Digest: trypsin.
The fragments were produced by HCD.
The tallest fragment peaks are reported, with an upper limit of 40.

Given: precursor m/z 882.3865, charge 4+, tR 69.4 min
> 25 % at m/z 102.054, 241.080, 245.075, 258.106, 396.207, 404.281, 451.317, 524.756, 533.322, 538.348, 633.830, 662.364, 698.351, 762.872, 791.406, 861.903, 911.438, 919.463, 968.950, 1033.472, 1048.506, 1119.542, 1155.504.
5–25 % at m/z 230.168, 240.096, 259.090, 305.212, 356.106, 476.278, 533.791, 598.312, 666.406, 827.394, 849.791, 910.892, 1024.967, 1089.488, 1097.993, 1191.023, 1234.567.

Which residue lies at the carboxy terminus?
The residue is lysine (K).

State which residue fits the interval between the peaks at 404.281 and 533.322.
It works out to 129.041, which fits glutamate (E) (residue mass 129.043).

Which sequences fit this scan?
(tmtpro)-VEEEQEADEEDVS(ph)EEEAEDREGASK(tmtpro)
Match confidence: 99%

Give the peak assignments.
{"102.054": "imm E", "240.096": "EQ-H2O internal", "241.080": "EE-H2O internal", "245.075": "DE internal", "258.106": "EQ internal", "259.090": "EE internal", "305.212": "cleaved tag", "404.281": "b1", "451.317": "y1", "476.278": "y6^2", "533.322": "b2", "533.791": "y7^2", "538.348": "y2", "598.312": "y8^2", "633.830": "y9^2", "662.364": "b3", "666.406": "y4", "698.351": "y10^2", "762.872": "y11^2", "791.406": "b4", "827.394": "y12^2", "861.903": "y13-H3PO4^2", "910.892": "y13^2", "911.438": "y14-H3PO4^2", "919.463": "b5", "968.950": "y15-H3PO4^2", "1033.472": "y16-H3PO4^2", "1048.506": "b6", "1097.993": "y17-H3PO4^2", "1119.542": "b7", "1155.504": "y18-H3PO4^2", "1191.023": "y19-H3PO4^2", "1234.567": "b8"}